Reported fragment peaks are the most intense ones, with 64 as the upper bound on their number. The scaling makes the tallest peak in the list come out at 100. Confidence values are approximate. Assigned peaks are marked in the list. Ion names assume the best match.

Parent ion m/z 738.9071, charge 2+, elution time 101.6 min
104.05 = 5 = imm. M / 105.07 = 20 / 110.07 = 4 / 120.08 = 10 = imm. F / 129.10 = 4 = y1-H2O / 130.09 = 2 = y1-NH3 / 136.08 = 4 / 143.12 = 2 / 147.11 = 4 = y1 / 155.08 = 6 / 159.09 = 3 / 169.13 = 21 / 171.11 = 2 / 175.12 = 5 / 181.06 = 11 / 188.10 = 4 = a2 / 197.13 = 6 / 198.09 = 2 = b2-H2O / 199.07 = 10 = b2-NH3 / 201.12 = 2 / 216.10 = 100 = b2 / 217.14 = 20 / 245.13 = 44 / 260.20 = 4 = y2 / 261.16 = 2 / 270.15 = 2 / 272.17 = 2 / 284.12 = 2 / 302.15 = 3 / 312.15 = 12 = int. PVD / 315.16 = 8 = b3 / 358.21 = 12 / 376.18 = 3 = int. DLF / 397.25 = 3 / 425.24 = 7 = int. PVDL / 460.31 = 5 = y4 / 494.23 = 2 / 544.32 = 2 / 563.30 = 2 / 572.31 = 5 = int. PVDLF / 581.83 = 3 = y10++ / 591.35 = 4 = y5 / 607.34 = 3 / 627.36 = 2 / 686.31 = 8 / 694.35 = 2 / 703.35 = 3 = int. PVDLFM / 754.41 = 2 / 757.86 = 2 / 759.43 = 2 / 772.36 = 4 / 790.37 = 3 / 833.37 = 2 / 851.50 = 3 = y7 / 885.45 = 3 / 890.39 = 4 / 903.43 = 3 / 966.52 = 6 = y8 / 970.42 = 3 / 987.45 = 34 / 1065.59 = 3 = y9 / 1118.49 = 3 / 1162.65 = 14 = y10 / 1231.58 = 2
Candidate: SQVPVDLFMSILK 0.99
PTMs: none; Precursor mass error: -4.2 ppm; Bond coverage: 9 of 12; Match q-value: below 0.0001; From protein: 3-hydroxyacid dehydrogenase (NITMOv2_4821, A0A0K2GK06); Observed mass: 1475.800 Da

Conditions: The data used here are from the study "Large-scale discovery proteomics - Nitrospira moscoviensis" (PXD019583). The origin of the sample is Nitrospira moscoviensis. Enzyme: trypsin. The measurements were made on Q Exactive.